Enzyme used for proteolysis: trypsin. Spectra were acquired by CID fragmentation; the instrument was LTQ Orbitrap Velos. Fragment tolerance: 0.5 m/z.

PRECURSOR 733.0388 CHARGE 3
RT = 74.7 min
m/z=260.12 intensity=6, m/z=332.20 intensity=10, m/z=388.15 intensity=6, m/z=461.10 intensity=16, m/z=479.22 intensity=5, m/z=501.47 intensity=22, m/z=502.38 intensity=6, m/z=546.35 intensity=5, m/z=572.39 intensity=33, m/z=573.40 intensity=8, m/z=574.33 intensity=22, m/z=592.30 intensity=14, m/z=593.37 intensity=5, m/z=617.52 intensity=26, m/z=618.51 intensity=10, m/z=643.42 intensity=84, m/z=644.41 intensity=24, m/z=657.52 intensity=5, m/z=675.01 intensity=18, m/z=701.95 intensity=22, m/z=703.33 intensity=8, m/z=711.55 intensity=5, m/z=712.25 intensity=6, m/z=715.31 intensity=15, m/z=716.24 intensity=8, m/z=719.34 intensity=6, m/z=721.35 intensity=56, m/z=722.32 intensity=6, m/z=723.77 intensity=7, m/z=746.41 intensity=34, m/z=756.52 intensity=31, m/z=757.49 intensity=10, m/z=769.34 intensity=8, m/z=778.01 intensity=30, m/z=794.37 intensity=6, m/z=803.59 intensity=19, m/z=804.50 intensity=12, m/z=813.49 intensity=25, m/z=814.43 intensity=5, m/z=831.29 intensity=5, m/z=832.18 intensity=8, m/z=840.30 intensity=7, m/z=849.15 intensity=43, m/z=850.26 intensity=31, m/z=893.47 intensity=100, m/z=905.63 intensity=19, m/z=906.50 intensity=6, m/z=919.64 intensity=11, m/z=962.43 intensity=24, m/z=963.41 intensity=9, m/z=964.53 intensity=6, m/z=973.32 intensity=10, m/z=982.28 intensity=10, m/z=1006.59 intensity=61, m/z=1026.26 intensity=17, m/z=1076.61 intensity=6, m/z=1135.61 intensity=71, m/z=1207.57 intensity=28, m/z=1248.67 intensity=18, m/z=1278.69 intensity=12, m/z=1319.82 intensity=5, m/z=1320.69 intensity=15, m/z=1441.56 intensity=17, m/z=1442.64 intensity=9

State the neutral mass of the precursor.
2196.095 Da = 3 × (m/z − 1.00728).

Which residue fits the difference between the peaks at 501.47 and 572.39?
The gap amounts to 70.92; the matching residue is alanine (A) at residue mass 71.04.

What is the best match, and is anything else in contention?
1. SFDEIEQINSDYIAALQLK: 0.99

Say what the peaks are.
260.12 [y2], 332.20 [b3-H2O], 388.15 [y3], 461.10 [b4-H2O], 479.22 [b4], 501.47 [y4], 502.38 [y4 M+1], 572.39 [y5], 573.40 [y5 M+1], 574.33 [b5-H2O], 592.30 [b5], 593.37 [b5 M+1], 643.42 [y6], 644.41 [y6 M+1], 675.01 [y12++], 703.33 [b6-H2O], 712.25 [b12-H2O++], 721.35 [b6 or b12++], 756.52 [y7], 757.49 [y7 M+1], 769.34 [b13-H2O++ or b13-NH3++], 778.01 [b13++], 794.37 [y14-H2O++], 803.59 [y14++], 813.49 [b14++], 831.29 [b7-H2O], 849.15 [b15++], 905.63 [b16++], 919.64 [y8], 962.43 [b8], 963.41 [b8 M+1], 982.28 [y17++], 1026.26 [b18++], 1076.61 [b9], 1278.69 [b11], 1441.56 [b12], 1442.64 [b12 M+1]